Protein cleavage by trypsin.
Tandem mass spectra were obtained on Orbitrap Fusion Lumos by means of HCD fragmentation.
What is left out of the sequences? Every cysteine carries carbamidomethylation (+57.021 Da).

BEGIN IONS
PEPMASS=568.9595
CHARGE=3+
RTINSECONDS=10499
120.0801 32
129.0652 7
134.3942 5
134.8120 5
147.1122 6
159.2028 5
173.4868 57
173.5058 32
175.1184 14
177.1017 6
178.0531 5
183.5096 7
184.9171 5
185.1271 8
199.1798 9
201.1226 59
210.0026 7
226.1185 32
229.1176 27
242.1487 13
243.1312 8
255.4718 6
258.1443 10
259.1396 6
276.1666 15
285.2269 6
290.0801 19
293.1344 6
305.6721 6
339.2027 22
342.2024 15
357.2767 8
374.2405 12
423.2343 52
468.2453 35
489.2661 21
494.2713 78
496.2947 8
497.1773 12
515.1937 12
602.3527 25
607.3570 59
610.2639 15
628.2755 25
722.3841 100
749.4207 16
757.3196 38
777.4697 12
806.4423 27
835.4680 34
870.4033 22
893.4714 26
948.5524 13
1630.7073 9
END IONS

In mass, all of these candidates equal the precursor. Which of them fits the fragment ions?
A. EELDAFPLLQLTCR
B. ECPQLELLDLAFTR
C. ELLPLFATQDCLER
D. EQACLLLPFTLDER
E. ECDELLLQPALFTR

Candidate B: ECPQLELLDLAFTR. Matched b and y ions: 1 for A, 13 for B, 2 for C, 1 for D and 5 for E.

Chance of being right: 99%
Assigned peaks: immonium F = 120.0801 | y(1) = 175.1184 | internal LA = 185.1271 | internal LD-CO = 201.1226 | internal PQ = 226.1185 | internal LD = 229.1176 | internal QL = 242.1487 | y(2)-NH3 = 259.1396 | y(2) = 276.1666 | b(2) = 290.0801 | internal PQL = 339.2027 | internal LLD = 342.2024 | y(3) = 423.2343 | internal PQLE = 468.2453 | y(4) = 494.2713 | b(4)-H2O = 497.1773 | b(4) = 515.1937 | y(5) = 607.3570 | b(5)-H2O = 610.2639 | b(5) = 628.2755 | y(6) = 722.3841 | b(6) = 757.3196 | y(7) = 835.4680 | b(7) = 870.4033 | y(8) = 948.5524